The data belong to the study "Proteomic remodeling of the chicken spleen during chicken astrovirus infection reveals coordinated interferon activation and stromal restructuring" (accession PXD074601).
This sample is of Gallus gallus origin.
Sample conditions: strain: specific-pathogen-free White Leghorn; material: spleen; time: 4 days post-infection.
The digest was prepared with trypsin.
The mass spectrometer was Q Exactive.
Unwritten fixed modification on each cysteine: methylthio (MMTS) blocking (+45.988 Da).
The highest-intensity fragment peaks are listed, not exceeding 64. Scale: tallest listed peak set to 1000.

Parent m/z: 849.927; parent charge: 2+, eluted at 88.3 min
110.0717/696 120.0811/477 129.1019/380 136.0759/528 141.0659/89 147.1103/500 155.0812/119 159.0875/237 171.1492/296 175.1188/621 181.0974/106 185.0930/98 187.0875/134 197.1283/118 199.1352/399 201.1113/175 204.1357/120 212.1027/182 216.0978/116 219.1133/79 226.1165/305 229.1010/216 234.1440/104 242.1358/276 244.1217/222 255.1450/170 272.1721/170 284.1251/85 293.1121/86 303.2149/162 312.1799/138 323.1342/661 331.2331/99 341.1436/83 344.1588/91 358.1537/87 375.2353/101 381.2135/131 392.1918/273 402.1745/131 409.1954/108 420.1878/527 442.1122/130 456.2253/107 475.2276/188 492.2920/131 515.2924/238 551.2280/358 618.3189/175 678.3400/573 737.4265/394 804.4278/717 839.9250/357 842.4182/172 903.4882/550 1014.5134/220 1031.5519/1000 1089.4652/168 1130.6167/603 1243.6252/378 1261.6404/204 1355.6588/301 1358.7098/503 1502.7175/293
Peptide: EPNPMVQVSVQDVTR - near certain, 99%
PTMs: none | Matched intensity: 36% | Organism: Gallus gallus
Assigned peaks: 175.12 y1; 323.13 b3-H2O; 341.14 b3; 375.24 y3; 420.19 b4-H2O; 456.23 int PMVQ; 551.23 b5-H2O; 618.32 y5; 804.43 y7; 903.49 y8; 1014.51 y9-NH3; 1031.55 y9; 1130.62 y10; 1358.71 y12